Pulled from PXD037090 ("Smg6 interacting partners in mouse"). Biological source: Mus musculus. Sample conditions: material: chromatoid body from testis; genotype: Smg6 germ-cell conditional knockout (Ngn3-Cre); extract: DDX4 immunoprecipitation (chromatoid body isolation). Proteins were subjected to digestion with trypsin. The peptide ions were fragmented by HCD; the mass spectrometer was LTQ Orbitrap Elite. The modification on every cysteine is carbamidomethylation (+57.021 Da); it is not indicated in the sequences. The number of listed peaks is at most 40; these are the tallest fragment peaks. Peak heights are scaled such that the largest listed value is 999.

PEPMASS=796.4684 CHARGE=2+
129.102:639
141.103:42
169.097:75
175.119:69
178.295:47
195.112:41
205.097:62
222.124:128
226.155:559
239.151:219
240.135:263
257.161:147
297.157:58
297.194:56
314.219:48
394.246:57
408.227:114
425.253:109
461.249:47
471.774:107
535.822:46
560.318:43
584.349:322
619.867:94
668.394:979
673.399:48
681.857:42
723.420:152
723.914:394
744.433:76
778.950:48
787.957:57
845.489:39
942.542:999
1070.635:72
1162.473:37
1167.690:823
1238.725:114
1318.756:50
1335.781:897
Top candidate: KQPAPKPTALVTQGR, 0.99
Mods: none
Calculated monoisotopic mass: 1590.9206 Da
Matched intensity: 87%
Bond coverage: 11 of 14
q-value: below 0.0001
From protein: Mediator of DNA damage checkpoint protein 1 (Mdc1, Q5PSV9)
Organism: Mus musculus
Precursor neutral mass: 1590.922 Da
Order taken from the database: K1-Q2, T12-G14
Fragment ions: 141.103 internal PA-CO, 169.097 internal PA, 175.119 y1, 226.155 internal PK, 239.151 b2-H2O, 240.135 b2-NH3, 257.161 b2, 297.157 internal QPA, 297.194 internal APK, 394.246 internal PAPK, 408.227 b4-NH3, 425.253 b4, 461.249 y4, 471.774 y9^2+, 535.822 y10^2+, 560.318 y5, 584.349 y11^2+, 619.867 y12^2+, 668.394 y13^2+, 673.399 y6, 723.420 y14-H2O^2+, 723.914 y14-NH3^2+, 744.433 y7, 787.957 prec-NH3^2+, 845.489 y8, 942.542 y9, 1070.635 y10, 1167.690 y11, 1238.725 y12, 1318.756 y13-NH3, 1335.781 y13